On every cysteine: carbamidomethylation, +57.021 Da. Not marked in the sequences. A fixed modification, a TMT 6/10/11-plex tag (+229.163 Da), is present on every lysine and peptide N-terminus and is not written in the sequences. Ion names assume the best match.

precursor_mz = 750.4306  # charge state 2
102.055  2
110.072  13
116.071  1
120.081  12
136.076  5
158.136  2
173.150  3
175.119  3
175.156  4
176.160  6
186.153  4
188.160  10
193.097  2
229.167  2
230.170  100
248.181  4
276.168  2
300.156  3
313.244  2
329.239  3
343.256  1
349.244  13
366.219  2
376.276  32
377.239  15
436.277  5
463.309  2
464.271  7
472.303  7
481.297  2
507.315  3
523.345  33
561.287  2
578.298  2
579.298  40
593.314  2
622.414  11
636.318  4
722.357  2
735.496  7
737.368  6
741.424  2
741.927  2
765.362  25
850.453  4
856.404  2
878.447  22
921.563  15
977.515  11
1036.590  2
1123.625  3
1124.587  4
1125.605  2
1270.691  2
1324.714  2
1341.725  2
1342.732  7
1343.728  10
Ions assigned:
m/z 376.276: y1
m/z 523.345: y2
m/z 622.414: y3
m/z 735.496: y4
m/z 921.563: y6
m/z 1036.590: y7
m/z 1123.625: y8
m/z 377.239: b1
m/z 464.271: b2
m/z 579.298: b3
m/z 636.318: b4
m/z 765.362: b5
m/z 878.447: b6
m/z 977.515: b7
m/z 1124.587: b8
m/z 561.287: b3-H2O
m/z 349.244: a1
m/z 436.277: a2
m/z 737.368: a5
m/z 850.453: a6
m/z 741.424: prec-H2O++
m/z 300.156: int GEL
m/z 102.055: imm E
m/z 120.081: imm F
m/z 230.170: intact tag
m/z 741.927: prec-H2O++ M+1
Peptide candidates:
#1 FSDGELVFK (confidence 99%)
Modifications: only the fixed ones; Theoretical neutral mass: 1498.8437 Da; Error: +1.9 ppm; Protein match: Sarcalumenin (Srl, Q7TQ48); Position in protein: 360-368; Observed mass: 1498.847 Da; Termini: one end was not made by the enzyme; Residues whose order the peaks leave open: none

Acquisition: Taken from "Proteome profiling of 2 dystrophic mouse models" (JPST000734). Sample: Mus musculus. The sample: strain: C57BL/6 background; material: tibialis anterior muscle; health: mixed: healthy and Duchenne muscular dystrophy models; multiplexed genotypes: wild type, mdx, mdx52 (3 mice each); fraction: IEF fraction 37. The sample was digested using trypsin. The mass spectrometer used was Q Exactive, with HCD as the fragmentation method.